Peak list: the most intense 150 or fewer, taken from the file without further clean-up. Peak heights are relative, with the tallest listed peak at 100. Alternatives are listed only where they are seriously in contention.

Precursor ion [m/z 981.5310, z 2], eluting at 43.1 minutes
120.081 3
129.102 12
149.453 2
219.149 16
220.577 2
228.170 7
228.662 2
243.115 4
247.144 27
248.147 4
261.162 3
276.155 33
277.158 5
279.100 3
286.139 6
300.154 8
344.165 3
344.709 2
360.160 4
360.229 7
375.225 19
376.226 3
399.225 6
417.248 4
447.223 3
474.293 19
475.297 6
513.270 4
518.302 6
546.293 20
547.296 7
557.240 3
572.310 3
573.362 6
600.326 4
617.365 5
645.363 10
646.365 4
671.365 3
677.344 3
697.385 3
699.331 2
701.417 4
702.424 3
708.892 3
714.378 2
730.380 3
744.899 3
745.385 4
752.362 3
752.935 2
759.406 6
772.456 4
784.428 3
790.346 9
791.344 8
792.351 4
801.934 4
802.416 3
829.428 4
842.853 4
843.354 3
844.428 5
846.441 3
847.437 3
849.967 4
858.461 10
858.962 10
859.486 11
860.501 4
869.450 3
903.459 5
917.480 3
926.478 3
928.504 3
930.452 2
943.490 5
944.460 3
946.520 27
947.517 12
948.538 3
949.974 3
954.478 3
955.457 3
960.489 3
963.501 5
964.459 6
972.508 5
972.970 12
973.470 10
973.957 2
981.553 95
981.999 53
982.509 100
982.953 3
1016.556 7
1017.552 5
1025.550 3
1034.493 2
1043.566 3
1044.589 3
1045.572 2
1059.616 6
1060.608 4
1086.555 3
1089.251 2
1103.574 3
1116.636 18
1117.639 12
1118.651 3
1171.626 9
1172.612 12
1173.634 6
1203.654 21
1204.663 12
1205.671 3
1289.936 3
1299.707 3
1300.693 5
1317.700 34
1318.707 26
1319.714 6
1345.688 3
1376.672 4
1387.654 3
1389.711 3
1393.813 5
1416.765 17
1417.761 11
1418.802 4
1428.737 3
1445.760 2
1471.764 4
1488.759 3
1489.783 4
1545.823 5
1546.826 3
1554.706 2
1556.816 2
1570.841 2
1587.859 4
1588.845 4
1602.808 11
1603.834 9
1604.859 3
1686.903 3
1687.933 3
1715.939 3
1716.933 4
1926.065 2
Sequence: VFLGEVNSGISSAQVVVKE
Est. probability: 99%
Modifications: none; Chemical formula: C87H144N22O29; Calculated monoisotopic mass: 1961.0470 Da; Matched intensity: 52%
What each peak is: immonium F 120.081 | a2 219.149 | int(VK) 228.170 | b2 247.144 | b2 isotope 248.147 | int(FL) 261.162 | y2 276.155 | y2 isotope 277.158 | int(GEV) 286.139 | int(LGE) 300.154 | b3 360.229 | y3 375.225 | y3 isotope 376.226 | int(LGEV) 399.225 | b4 417.248 | int(FLGE) 447.223 | y4 474.293 | y4 isotope 475.297 | b5 546.293 | b5 isotope 547.296 | y5 573.362 | a6 617.365 | b6 645.363 | b6 isotope 646.365 | y6 701.417 | y6 isotope 702.424 | y14^2+ 708.892 | b7 759.406 | y7 772.456 | y16^2+ 801.934 | b8 846.441 | b8 isotope 847.437 | y17^2+ 858.461 | y17^2+ isotope 858.962 | y8 859.486 | b9 903.459 | y9-H2O 928.504 | y9 946.520 | y9 isotope 947.517 | prec-H2O^2+ 972.508 | b10 1016.556 | b10 isotope 1017.552 | y10 1059.616 | b11-NH3 1086.555 | b11 1103.574 | y11 1116.636 | y11 isotope 1117.639 | y11 2nd isotope 1118.651 | b12-H2O 1172.612 | y12 1203.654 | y12 isotope 1204.663 | y12 2nd isotope 1205.671 | y13-H2O 1299.707 | y13-NH3 1300.693 | y13 1317.700 | y13 isotope 1318.707 | y13 2nd isotope 1319.714 | b14 1389.711 | y14 1416.765 | y14 isotope 1417.761 | b15-NH3 1471.764 | b15 1488.759 | y15 1545.823 | y15 isotope 1546.826 | b16-NH3 1570.841 | b16 1587.859 | y16 1602.808 | b17 1686.903 | y17 1715.939 | y17 isotope 1716.933

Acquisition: Sample conditions: run type: standard. Fragmentation: HCD. Origin: chemical peptide synthesis.